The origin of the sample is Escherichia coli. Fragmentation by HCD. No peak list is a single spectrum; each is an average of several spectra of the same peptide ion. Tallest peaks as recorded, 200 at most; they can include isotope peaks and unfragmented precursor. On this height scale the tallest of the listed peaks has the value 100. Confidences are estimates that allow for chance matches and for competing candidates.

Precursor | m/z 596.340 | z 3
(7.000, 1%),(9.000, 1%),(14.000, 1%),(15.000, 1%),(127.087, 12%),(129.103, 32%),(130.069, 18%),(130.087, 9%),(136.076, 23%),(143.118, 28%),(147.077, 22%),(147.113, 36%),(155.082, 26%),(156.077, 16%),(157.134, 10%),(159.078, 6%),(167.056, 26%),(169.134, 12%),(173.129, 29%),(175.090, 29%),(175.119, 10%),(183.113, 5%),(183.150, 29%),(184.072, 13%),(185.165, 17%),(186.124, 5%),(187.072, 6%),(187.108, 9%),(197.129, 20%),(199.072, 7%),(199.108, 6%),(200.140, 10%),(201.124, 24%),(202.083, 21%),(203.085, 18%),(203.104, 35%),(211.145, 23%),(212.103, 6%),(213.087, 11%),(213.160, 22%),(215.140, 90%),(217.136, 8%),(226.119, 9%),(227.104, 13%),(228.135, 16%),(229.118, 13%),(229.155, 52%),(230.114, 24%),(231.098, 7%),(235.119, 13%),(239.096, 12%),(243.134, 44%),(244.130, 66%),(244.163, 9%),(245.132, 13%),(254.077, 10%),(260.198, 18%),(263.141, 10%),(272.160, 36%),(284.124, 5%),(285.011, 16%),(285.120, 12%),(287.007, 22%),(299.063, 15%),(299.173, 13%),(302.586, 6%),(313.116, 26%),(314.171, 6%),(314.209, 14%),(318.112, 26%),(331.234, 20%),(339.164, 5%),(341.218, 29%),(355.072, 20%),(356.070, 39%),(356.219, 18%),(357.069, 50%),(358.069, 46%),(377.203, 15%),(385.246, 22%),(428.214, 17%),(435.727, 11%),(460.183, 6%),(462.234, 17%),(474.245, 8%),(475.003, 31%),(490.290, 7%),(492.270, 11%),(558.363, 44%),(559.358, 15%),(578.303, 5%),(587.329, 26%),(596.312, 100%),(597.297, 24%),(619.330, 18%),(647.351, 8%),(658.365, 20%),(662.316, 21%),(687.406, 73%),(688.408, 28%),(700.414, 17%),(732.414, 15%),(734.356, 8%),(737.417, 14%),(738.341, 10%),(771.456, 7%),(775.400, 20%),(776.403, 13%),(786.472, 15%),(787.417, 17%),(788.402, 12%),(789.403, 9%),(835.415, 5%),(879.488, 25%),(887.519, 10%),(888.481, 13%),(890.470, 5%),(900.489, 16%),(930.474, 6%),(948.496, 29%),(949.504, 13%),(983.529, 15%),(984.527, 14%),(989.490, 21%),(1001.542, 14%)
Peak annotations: 147.113 [y1] | 260.198 [y2] | 331.234 [y3] | 558.363 [y6] | 687.406 [y7] | 786.472 [y8] | 887.519 [y9] | 211.145 [b2] | 587.329 [b6] | 700.414 [b7] | 771.456 [b8] | 900.489 [b9] | 1001.542 [b10] | 129.103 [y1-18] | 130.087 [y1-17] | 314.209 [y3-17] | 983.529 [b10-18] | 492.270 [b10-18^2] | 183.150 [a2] | 559.358 [y6+i] | 688.408 [y7+i] | 984.527 [b10-18+i]
Leading candidate: IPPHAALAETVEGAVAIK - near certain
Elemental formula: C81H135N21O24
Calculated mass: 1785.9989 Da
Backbone bonds with an ion: 11 of 17
Order taken from the database: I1-P2, P3-A6, G13-V15